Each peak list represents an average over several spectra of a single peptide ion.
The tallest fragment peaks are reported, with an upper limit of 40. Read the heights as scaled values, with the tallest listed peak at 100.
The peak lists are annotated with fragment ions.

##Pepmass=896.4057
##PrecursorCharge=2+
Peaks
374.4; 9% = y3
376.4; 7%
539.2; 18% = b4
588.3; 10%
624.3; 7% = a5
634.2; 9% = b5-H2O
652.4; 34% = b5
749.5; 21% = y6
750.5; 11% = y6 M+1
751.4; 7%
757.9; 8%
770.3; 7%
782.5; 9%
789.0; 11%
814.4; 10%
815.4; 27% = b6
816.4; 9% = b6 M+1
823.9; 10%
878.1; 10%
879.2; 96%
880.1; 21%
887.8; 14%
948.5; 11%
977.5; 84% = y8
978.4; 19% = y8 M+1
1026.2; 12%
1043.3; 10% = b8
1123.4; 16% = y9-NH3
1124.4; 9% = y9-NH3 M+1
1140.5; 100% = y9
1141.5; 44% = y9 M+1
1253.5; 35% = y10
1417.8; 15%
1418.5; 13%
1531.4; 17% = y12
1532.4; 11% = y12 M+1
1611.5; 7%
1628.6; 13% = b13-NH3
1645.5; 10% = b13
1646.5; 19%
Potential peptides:
1) IM(ox)DYIYNNNM(ox)NNLK	99%
Formula: C76H118N20O26S2 | Theoretical neutral mass: 1790.7968 Da | Bond coverage: 7 of 13 | Residues whose order the peaks leave open: I1-M2, D3-Y4, N9-N11, N12-L13

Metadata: The sample analysed here came from Plasmodium falciparum. Dissociation method: CID. The fragment scans are low resolution (about ±0.5 m/z).